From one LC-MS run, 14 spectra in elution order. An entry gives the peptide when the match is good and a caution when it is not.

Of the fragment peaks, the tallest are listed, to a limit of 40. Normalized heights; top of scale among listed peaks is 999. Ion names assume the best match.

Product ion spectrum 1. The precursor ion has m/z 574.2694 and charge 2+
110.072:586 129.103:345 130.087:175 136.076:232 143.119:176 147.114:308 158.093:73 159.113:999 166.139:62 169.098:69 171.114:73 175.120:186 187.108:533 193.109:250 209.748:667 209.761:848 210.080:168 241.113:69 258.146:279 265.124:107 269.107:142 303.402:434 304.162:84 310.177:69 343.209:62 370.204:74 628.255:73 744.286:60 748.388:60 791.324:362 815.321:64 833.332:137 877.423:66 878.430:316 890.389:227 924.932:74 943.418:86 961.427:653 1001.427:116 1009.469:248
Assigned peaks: y1-H2O+ 129.103; y1-NH3+ 130.087; imm. Y 136.076; int VA-CO 143.119; y1+ 147.114; a2+ 159.113; b2-H2O+ 169.098; int VA 171.114; b2+ 187.108; b3+ 258.146; y5+ 628.255; y6+ 791.324; y7+ 890.389; y8-H2O+ 943.418; y8+ 961.427; b9+ 1001.427
Peptide call: SVAVYSEQDK with a sodium ion in place of a proton (+21.982 Da) (unlocalised) (probable, 90%)
Precursor neutral mass: 1146.524 Da

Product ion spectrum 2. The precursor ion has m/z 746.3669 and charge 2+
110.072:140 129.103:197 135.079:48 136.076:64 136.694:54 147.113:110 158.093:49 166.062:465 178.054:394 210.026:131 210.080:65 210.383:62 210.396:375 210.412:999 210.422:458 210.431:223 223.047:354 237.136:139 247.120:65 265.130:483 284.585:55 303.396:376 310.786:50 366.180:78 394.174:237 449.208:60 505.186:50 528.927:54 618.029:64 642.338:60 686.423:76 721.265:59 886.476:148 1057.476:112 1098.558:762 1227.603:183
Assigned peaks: imm. H 110.072; y1-NH3+ 158.093; b1+ 166.062; a2+ 237.136; b2-H2O+ 247.120; b2+ 265.130; a3+ 366.180; b3+ 394.174; y7+ 886.476; y9+ 1098.558; y10+ 1227.603
Peptide call: [+27.9949]-HVEPDNEVIQQR (outside chance, 35%)
Precursor neutral mass: 1490.719 Da

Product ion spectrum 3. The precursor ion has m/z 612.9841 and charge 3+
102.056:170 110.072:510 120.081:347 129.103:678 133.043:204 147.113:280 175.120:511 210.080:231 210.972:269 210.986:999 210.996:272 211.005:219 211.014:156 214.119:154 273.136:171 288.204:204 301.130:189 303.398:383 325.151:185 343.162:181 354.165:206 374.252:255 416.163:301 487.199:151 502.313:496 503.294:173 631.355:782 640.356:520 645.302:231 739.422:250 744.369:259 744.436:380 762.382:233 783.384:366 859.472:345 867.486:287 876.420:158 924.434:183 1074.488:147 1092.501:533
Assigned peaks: a1+ 102.056; imm. F 120.081; y1+ 175.120; int EVN-H2O 325.151; int EVN 343.162; y3+ 374.252; y4+ 502.313; y5+ 631.355; b5-H2O+ 645.302; b6-H2O+ 744.369; y6+ 744.436; b6+ 762.382; y7+ 859.472; b7+ 876.420; b9-H2O+ 1074.488; b9+ 1092.501
Peptide call: ETFREVNTDLEQAKR selected as M+1 (secure, 99%)
Mods: none
Explained intensity: 41%
Precursor neutral mass: 1835.930 Da (M+1 peak)
Order not fixed by the main ion series: E1-V6, A13-K14

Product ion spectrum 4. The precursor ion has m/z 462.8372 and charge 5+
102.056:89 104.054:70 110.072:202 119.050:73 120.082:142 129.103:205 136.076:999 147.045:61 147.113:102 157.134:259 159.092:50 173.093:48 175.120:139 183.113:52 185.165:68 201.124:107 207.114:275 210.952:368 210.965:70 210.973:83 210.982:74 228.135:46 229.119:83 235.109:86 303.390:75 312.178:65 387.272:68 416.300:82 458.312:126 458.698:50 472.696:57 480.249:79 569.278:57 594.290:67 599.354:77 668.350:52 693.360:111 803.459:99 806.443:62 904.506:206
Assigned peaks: imm. M 104.054; imm. H 110.072; y1-H2O+ 129.103; imm. Y 136.076; y1+ 147.113; imm. W 159.092; a2+ 207.114; int IN 228.135; b2+ 235.109; y3+ 416.300; y7+ 803.459; y8+ 904.506
Peptide call: YAINTHMHADHITGSGWLRK selected as M+2 (probable, 90%)
Mods: none
Explained intensity: 48%
Precursor neutral mass: 2309.150 Da (M+2 peak)
Order not fixed by the main ion series: Y1-A2, I3-I12, G14-W17, L18-R19

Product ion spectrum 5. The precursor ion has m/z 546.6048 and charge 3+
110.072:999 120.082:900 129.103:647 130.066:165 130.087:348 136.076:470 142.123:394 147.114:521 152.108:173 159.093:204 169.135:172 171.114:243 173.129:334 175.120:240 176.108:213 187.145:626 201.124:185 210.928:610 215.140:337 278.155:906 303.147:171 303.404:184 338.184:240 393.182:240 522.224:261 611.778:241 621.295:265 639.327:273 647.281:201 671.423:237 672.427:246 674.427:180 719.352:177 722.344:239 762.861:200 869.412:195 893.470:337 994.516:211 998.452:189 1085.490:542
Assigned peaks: imm. H 110.072; imm. F 120.082; y1-H2O+ 129.103; y1-NH3+ 130.087; y1+ 147.114; int SL-CO 173.129; a2+ 187.145; int SL 201.124; b2+ 215.140; y2+ 278.155; int SLH 338.184; y3+ 393.182; y4+ 522.224; y10++ 611.778; y5+ 621.295; y6+ 722.344; y7+ 869.412; y8+ 998.452; y9+ 1085.490
Peptide call: LTSLHSEFTVEDMK selected as M+1 (secure, 99%)
Mods: none
Explained intensity: 61%
Precursor neutral mass: 1636.793 Da (M+1 peak)
Order not fixed by the main ion series: L1-T2, S3-L4

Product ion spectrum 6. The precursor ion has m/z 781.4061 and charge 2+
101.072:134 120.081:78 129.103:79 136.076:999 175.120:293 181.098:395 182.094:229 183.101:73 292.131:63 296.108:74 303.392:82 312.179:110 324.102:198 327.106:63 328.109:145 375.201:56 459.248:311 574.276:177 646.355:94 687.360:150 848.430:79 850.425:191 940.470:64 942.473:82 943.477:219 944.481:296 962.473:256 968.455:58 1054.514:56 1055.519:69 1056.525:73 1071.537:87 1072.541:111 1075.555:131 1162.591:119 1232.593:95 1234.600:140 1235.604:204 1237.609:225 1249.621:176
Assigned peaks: imm. Q 101.072; y1+ 175.120; y3+ 375.201; y6+ 646.355; y7+ 848.430; y8+ 962.473; b10-H2O+ 1056.525; y9+ 1075.555; y10+ 1162.591; y11-NH3+ 1232.593; y11+ 1249.621
Peptide call: IAQSSINW[+15.9949]SALAER (probable, 90%)
Mods: oxidation on W8
Error: +5.1 ppm
Explained intensity: 23%
Precursor neutral mass: 1560.798 Da
Order not fixed by the main ion series: I1-Q3, S9-L11, A12-E13

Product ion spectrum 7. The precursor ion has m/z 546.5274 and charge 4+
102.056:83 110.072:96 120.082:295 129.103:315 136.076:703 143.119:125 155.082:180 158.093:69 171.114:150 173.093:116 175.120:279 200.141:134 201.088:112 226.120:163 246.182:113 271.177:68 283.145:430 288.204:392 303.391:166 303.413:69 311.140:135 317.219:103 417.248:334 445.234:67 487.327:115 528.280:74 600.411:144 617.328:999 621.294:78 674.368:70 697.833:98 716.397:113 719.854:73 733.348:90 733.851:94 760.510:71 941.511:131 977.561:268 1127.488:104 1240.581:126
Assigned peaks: imm. E 102.056; imm. H 110.072; imm. F 120.082; imm. Y 136.076; int AV-CO 143.119; int PG 155.082; y1-NH3+ 158.093; int AV 171.114; int AE-CO 173.093; y1+ 175.120; int AE 201.088; int PGA 226.120; y2-NH3+ 271.177; a2+ 283.145; y2+ 288.204; b2+ 311.140; y3+ 417.248; int GHHL 445.234; y4-H2O+ 528.280; y5+ 617.328; b12++ 697.833; y6+ 716.397; b13++ 733.348; b13++ 13C 733.851; y9+ 941.511; b9+ 1127.488; b10+ 1240.581
Peptide call: YFEEQVGHHLPGAVAEELR selected as M+2 (secure, 99%)
Mods: none
Explained intensity: 77%
Precursor neutral mass: 2182.080 Da (M+2 peak)
Order not fixed by the main ion series: Y1-F2, E3-H9, P11-G12, A15-E16

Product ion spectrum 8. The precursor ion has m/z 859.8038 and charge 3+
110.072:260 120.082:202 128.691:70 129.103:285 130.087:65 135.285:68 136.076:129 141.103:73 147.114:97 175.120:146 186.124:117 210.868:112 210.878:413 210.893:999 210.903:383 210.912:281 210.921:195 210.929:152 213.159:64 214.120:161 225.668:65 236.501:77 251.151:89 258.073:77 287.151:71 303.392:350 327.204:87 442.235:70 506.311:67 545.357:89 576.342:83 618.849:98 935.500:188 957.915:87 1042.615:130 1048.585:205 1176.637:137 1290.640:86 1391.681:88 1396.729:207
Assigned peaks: imm. H 110.072; imm. F 120.082; imm. Y 136.076; y1+ 175.120; b2-NH3+ 287.151; y4+ 506.311; b4+ 545.357; b11++ 618.849; y8+ 935.500; b9+ 1042.615; y9+ 1048.585; y10+ 1176.637; y12+ 1396.729
Peptide call: FRKLPAITDHGYQLSENVAIFR selected as M+2 (probable, 90%)
Mods: none
Explained intensity: 29%
Precursor neutral mass: 2576.390 Da (M+2 peak)
Order not fixed by the main ion series: F1-L4, P5-D9, S15-V18, A19-F21

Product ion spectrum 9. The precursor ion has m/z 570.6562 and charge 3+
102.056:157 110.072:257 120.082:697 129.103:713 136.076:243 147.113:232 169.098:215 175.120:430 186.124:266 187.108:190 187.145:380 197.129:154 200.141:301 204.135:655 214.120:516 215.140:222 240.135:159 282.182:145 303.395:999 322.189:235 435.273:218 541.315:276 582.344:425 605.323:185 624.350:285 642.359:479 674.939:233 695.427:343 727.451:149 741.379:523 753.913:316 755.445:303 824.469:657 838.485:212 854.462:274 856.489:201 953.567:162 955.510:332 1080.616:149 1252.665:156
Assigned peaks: y1-H2O+ 129.103; y1+ 147.113; y2-H2O+ 186.124; y2-NH3+ 187.108; y2+ 204.135; b5+ 541.315; b6-H2O+ 624.350; b6+ 642.359; a7+ 727.451; y7+ 741.379; b14++ 753.913; b7+ 755.445; b8-H2O+ 838.485; y8+ 854.462; b8+ 856.489; y9+ 955.510
Peptide call: LRDGVTLTLSTLVDGK plus a sodium ion in place of a proton (+21.982 Da), site not determined (uncertain, 40%)
Precursor neutral mass: 1708.947 Da

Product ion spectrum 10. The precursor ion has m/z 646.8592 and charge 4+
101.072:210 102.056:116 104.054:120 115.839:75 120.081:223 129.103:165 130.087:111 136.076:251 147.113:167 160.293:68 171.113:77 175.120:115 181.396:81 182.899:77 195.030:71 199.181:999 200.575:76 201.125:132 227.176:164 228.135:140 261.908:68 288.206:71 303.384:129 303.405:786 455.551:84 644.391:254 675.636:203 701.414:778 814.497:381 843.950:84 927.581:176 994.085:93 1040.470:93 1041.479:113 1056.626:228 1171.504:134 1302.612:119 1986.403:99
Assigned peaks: imm. Q 101.072; imm. E 102.056; imm. M 104.054; imm. F 120.081; y1-H2O+ 129.103; y1-NH3+ 130.087; y1+ 147.113; int LG 171.113; a2+ 199.181; int LS 201.125; b2+ 227.176; y5+ 644.391; y6+ 701.414; y7+ 814.497; y14++ 843.950; y8+ 927.581; y9+ 1056.626
Peptide call: LLQNEVLSRDDMIELLGPRPFK selected as M+1 (probable, 90%)
Mods: none
Explained intensity: 60%
Precursor neutral mass: 2583.408 Da (M+1 peak)
Order not fixed by the main ion series: Q3-S8, R9-I13, P18-F21

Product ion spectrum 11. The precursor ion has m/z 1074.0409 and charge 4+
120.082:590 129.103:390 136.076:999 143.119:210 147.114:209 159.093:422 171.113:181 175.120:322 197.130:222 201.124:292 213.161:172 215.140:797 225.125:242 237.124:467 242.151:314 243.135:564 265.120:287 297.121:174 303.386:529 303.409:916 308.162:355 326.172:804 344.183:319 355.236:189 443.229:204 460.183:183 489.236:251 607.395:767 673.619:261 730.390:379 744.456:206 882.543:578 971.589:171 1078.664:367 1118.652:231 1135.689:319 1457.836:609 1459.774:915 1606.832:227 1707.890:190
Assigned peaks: imm. F 120.082; y1-H2O+ 129.103; imm. Y 136.076; int GL-CO 143.119; y1+ 147.114; imm. W 159.093; int GL 171.113; int SL 201.124; a2+ 215.140; b2-H2O+ 225.125; int TY-CO 237.124; b2+ 243.135; int TY 265.120; b3-H2O+ 326.172; b3+ 344.183; int QQSV 443.229; int WDTG 460.183; b4-H2O+ 489.236; y5+ 607.395; y12++ 730.390; y6+ 744.456; y8+ 971.589; y9+ 1118.652; y12+ 1459.774; y13+ 1606.832; y14+ 1707.890
Peptide call: ELTYWDTGLDYSLLHYIGQQSVTFPEDFNIHPHLLK selected as M+3 (favoured, 80%); alternatively ELTYWDTGLDYSLLHYIGQQ[+0.9840]SVTFPEDFNIHPHLLK selected as M+2 (outside chance, 5%); alternatively ELTYWDTGLDYSLLHYIGQ[+0.9840]QSVTFPEDFNIHPHLLK selected as M+2 (outside chance, 5%)
Precursor neutral mass: 4292.134 Da (M+3 peak)

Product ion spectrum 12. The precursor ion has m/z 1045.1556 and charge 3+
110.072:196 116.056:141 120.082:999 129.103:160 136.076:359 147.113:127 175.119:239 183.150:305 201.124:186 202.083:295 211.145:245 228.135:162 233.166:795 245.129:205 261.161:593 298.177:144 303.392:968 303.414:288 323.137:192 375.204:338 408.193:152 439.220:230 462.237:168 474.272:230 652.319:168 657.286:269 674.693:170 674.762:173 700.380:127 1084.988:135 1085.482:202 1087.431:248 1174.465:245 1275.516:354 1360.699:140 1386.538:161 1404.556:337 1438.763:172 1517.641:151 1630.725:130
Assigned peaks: imm. H 110.072; imm. F 120.082; y1-H2O+ 129.103; imm. Y 136.076; y1+ 147.113; int PI-CO 183.150; int IS 201.124; int NS 202.083; int PI 211.145; int LN 228.135; a2+ 233.166; int FP 245.129; b2+ 261.161; int SPI 298.177; b3+ 375.204; int PFY 408.193; b4+ 462.237; int PFYML 652.319; y5+ 657.286; y19++ 1084.988; y19++ 13C 1085.482; y10+ 1087.431; y11+ 1174.465; y12+ 1275.516; y13-H2O+ 1386.538; y13+ 1404.556; y14+ 1517.641; y15+ 1630.725
Peptide call: FLNSPISGFPFYMLIETSGSNGDHDEEK selected as M+2 (probable, 90%)
Mods: none
Explained intensity: 72%
Precursor neutral mass: 3132.445 Da (M+2 peak)
Order not fixed by the main ion series: F1-L2, P5-F9, P10-M13, G19-D23, H24-E27

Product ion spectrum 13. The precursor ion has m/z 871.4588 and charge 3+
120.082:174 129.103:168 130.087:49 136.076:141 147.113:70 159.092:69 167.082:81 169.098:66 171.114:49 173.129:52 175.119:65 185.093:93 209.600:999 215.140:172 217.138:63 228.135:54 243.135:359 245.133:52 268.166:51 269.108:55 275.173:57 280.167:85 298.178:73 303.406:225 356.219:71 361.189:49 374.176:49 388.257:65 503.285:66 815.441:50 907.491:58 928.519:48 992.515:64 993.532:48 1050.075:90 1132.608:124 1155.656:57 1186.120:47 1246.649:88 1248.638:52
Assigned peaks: imm. F 120.082; y1-H2O+ 129.103; y1-NH3+ 130.087; imm. Y 136.076; y1+ 147.113; a2+ 215.140; b2+ 243.135; y3+ 275.173; b3+ 356.219; int EIM 374.176; y4+ 388.257; y5+ 503.285; y8+ 907.491; y10+ 1132.608; y11+ 1246.649
Peptide call: IEIMEFVN[+0.9840]FLKNPQQYIDLGAK selected as M+1 (favoured, 80%); alternatively IEIMEFVNFLKNPQQYIDLGAK selected as M+2 (outside chance, 5%)
Precursor neutral mass: 2611.355 Da (M+1 peak)

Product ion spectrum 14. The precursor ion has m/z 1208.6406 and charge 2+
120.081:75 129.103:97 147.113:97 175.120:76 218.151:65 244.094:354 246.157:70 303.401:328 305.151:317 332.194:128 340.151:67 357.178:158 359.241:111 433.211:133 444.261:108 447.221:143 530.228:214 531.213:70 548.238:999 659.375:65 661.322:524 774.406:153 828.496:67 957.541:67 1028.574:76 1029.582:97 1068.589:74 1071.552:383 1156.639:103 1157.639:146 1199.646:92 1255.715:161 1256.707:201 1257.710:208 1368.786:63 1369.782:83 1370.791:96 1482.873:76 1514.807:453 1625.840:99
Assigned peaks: imm. F 120.081; y1-H2O+ 129.103; y1+ 147.113; y2+ 218.151; int QD 244.094; b2+ 305.151; y3+ 332.194; int LQD 357.178; b3+ 433.211; int PAFK 444.261; y4+ 447.221; b4-H2O+ 530.228; b4-NH3+ 531.213; b4+ 548.238; y6+ 659.375; b5+ 661.322; b6+ 774.406; y9+ 1071.552; y10+ 1199.646; y13+ 1514.807; y14-NH3+ 1625.840
Peptide call: [+27.9949]-YLQDLLQPAFKPWELVDNAK (probable, 90%)
Mods: formylation on the N-terminus
Error: +7.9 ppm
Explained intensity: 69%
Precursor neutral mass: 2415.267 Da
Order not fixed by the main ion series: Y1-L2, P8-F10, P12-E14, L15-V16

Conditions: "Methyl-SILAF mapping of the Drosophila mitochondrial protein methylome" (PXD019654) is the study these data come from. The sample comes from Drosophila melanogaster. Proteolytic enzyme: trypsin. Fragmentation method: HCD.